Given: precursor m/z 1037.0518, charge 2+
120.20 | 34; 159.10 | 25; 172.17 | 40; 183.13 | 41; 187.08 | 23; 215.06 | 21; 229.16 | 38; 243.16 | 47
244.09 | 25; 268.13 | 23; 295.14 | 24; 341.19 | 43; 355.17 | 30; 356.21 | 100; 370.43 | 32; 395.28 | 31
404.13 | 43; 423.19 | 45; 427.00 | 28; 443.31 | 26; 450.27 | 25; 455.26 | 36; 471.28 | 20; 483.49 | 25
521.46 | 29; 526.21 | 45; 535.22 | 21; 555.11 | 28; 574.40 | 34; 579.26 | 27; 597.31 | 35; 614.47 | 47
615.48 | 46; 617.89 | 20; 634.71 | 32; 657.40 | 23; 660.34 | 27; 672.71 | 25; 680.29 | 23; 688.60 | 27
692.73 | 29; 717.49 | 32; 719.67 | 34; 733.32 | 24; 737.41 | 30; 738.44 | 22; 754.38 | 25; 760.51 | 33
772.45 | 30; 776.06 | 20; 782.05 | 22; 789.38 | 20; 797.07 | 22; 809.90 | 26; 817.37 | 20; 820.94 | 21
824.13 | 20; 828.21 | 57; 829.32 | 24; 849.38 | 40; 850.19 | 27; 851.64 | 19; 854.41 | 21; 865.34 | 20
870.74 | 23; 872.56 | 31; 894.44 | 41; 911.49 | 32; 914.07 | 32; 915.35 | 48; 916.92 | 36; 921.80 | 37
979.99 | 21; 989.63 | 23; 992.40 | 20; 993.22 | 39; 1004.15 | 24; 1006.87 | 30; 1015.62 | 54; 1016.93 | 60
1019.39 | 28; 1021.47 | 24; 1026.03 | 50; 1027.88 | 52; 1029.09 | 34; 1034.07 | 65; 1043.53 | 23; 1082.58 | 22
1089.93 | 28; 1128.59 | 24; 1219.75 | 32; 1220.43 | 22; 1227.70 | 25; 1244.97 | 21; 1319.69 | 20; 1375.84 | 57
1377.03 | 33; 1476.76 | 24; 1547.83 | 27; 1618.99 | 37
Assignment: [Carbamyl]-GAAIVAATGVSVEQATKDSVR (0.90)
Precursor error: +1.4 ppm
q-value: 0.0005
Neutral mass: 2072.089 Da
Residues the ladder does not order: G1-A2, G9-V10, S11-R21
Explained peaks:
m/z 1219.75: y11
m/z 1375.84: y13
m/z 1476.76: y14
m/z 1547.83: y15
m/z 1618.99: y16
m/z 809.90: y16 2+
m/z 172.17: b2
m/z 243.16: b3
m/z 356.21: b4
m/z 455.26: b5
m/z 526.21: b6
m/z 597.31: b7
m/z 854.41: b10
m/z 579.26: b7-H2O
m/z 680.29: b8-H2O
m/z 737.41: b9-H2O
m/z 215.06: a3
m/z 1027.88: parent-H2O 2+
m/z 1377.03: y13 M+1

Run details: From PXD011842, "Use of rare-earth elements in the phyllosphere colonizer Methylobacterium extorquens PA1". Sample organism: Methylorubrum extorquens PA1. Sample details: strain: PA1; material: bacterial cells. The peptides result from digestion with trypsin. Which instrument and fragmentation? Orbitrap Fusion and HCD. Fragment masses are of low resolution, good to about 0.5 m/z.